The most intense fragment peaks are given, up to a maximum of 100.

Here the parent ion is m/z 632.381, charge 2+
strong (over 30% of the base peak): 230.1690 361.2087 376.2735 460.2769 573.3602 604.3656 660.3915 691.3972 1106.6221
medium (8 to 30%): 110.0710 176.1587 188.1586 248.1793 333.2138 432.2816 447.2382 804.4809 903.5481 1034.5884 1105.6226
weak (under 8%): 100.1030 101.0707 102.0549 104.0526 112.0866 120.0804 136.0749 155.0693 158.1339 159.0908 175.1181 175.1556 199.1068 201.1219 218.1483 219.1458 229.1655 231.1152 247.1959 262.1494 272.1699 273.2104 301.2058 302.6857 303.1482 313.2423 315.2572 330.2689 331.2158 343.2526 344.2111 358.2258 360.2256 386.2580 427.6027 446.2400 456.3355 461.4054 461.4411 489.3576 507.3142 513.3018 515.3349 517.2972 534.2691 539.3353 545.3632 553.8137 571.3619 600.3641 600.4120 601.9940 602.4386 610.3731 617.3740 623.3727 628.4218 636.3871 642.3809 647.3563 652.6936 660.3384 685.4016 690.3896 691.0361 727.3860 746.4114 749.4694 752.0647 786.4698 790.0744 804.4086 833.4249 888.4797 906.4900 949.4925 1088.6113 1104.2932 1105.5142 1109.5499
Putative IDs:
#1 [TMT6plex]-MVLSPMK[TMT6plex], very high
Modified residues: a TMT 6/10/11-plex tag on the N-terminus and a TMT 6/10/11-plex tag on K7
Calculated monoisotopic mass: 1262.7496 Da
Matched intensity: 63%
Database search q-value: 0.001
Source protein: Enoyl reductase (ER) domain-containing protein (NEMVEDRAFT_v1g86996, A7RMP3)
Taxon: Nematostella vectensis
Residues whose order the peaks leave open: none
Peak assignments: y1 +K[TMT6plex] at 376.27, y2 +M at 507.31, y3 +P at 604.37, y4 +S at 691.40, y5 +L at 804.48, y6 +V at 903.55, b1 +[TMT6plex]-M at 361.21, b2 +V at 460.28, b3 +L at 573.36, b4 +S at 660.39, b6 +PM at 888.48, y5-H2O at 786.47, b4-H2O at 642.38, a1 at 333.21, a2 at 432.28, a3 at 545.36, precursor-H2O²⁺ at 623.37, int(LS) at 201.12, imm. M at 104.05, tag ion at 230.17

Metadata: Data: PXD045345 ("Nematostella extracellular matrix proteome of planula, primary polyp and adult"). Species: Nematostella vectensis. Sample conditions: material: decellularized mesoglea (extracellular matrix). Protease used: trypsin. Instrument = Q Exactive.